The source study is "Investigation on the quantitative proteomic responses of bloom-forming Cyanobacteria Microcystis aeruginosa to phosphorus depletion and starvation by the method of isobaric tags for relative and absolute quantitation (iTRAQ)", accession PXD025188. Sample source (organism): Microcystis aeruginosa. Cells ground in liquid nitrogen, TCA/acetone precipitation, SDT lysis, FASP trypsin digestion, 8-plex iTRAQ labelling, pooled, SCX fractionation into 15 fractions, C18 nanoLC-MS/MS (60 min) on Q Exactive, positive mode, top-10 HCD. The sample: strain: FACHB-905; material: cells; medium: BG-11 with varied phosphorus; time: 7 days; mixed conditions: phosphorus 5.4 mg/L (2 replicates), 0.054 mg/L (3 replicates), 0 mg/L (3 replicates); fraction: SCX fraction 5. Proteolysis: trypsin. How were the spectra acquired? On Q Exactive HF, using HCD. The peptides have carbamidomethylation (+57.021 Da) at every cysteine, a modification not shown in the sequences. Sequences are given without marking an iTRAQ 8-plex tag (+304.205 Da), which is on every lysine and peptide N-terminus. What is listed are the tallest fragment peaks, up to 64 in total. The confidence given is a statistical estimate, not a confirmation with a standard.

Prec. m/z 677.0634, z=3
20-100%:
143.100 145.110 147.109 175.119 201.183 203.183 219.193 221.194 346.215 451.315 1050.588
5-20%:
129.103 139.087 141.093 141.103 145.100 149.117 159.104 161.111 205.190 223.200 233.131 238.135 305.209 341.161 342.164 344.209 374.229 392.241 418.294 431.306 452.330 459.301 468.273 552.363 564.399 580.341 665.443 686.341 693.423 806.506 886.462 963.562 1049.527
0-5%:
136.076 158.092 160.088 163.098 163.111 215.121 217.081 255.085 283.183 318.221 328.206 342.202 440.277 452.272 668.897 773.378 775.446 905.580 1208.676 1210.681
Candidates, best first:
- FQLLVDTDGAITK [0.99]
Modified residues: only the fixed ones
Chemical formula: C78[13C]14H153N21[15N]2O27
Calculated mass: 2028.1717 Da
Error: -1.6 ppm
Bonds covered: 7 of 12
Protein's organism: Microcystis aeruginosa
Precursor neutral mass: 2028.168 Da
Peptide ends: one end was not made by the enzyme
Order taken from the database: F1-Q2, D6-A10
Ion assignments: 451.315 -> y1; 552.363 -> y2; 580.341 -> b2; 665.443 -> y3; 668.897 -> y10(2+); 693.423 -> b3; 806.506 -> b4; 905.580 -> b5